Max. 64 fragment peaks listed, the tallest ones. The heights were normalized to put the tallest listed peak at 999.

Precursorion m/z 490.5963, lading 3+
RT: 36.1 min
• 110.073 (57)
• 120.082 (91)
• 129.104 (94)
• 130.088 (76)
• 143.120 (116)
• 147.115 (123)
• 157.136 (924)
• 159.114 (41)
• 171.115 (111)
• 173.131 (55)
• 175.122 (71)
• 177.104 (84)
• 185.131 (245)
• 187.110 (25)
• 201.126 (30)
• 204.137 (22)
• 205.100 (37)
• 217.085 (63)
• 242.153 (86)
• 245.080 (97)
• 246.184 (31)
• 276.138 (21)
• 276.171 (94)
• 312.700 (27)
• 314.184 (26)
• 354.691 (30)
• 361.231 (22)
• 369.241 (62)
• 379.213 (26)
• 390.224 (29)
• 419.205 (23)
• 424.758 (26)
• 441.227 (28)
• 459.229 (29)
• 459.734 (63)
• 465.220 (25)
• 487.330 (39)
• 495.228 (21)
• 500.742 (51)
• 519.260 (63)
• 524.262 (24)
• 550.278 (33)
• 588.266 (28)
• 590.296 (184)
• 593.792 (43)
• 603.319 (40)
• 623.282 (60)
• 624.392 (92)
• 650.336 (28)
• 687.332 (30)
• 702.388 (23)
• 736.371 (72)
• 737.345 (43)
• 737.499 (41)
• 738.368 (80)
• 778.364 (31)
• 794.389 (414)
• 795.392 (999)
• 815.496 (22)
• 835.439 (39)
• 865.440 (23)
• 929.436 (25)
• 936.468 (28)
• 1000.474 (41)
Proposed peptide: VALSVANQVM[+15.9949]HER
Confidence: 90%
Molecular formula: C61H104N20O20S
Calculated monoisotopic mass: 1468.7456 Da
Explained intensity: 13%
Bond coverage: 9 of 12
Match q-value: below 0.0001
Residues the ladder does not order: V1-A2, N7-Q8, H11-E12
Assignments: 110.073 imm(H), 143.120 a2, 171.115 b2, 175.122 y1, 441.227 y3, 465.220 y7 2+, 500.742 y8 2+, 524.262 y4-CH4SO, 550.278 y9 2+, 588.266 y4, 593.792 y10 2+, 650.336 y11 2+, 687.332 y5, 865.440 y7-CH4SO, 929.436 y7, 1000.474 y8
Probably mixed in: DELHQIVK, charge 2, m/z 491.28; its peaks: 147.115 y1, 245.080 b2, 246.184 y2, 487.330 y4, 495.228 b4, 623.282 b5, 624.392 y5, 736.371 b6, 835.439 b7

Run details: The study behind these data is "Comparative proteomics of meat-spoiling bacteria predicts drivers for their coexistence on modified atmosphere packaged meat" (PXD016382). Recorded for this sample: material: bacterial cells; medium: meat simulation medium; time: exponential growth phase. The proteins had been digested by trypsin. Acquisition: HCD on Q Exactive HF-X.